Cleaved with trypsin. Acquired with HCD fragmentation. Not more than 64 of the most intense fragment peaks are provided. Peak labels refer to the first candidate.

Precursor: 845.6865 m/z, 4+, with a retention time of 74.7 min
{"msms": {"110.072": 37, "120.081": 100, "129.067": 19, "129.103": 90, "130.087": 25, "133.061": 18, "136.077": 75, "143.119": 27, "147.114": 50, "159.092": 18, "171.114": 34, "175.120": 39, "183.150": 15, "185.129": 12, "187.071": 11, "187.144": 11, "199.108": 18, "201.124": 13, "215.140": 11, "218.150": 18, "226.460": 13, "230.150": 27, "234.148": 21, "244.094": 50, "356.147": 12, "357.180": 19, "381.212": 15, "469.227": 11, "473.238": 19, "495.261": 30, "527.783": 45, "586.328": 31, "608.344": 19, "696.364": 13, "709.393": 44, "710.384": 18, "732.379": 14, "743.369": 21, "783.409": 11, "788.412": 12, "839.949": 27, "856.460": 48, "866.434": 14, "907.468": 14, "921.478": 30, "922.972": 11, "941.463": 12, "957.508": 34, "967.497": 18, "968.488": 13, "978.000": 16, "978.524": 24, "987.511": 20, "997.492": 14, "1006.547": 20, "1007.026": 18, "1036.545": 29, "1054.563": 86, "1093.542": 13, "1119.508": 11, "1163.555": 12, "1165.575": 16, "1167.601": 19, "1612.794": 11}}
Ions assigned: 110.072 H immonium, 120.081 F immonium, 129.067 int(GA), 129.103 y(1)-H2O+, 130.087 y(1)-NH3+, 136.077 Y immonium, 143.119 int(LG-CO), 147.114 y(1)+, 171.114 int(LG), 187.071 int(AD), 187.144 int(TL-CO), 199.108 int(PT), 215.140 int(TL), 230.150 b(2)+, 234.148 y(2)+, 244.094 int(QD), 356.147 int(PEE), 357.180 int(QDL), 381.212 y(3)+, 473.238 b(4)+, 495.261 y(4)+, 527.783 b(9)++, 586.328 b(5)+, 608.344 y(5)+, 709.393 y(6)+, 839.949 b(14)++, 856.460 y(7)+, 921.478 b(15)++, 941.463 b(8)+, 957.508 y(8)+, 1006.547 b(17)++, 1036.545 b(9)-H2O+, 1054.563 y(9)+, 1165.575 y(10)-NH3+
Call: TKQDLPEELIFHINYLGADQPTFTLNFSK
P(correct): 0.99
Modifications: none | Elemental formula: C156H235N37O47 | Monoisotopic mass: 3378.7136 Da | Error: +1.0 ppm | Cleavages seen: 17 of 28 | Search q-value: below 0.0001 | Observed mass: 3378.717 Da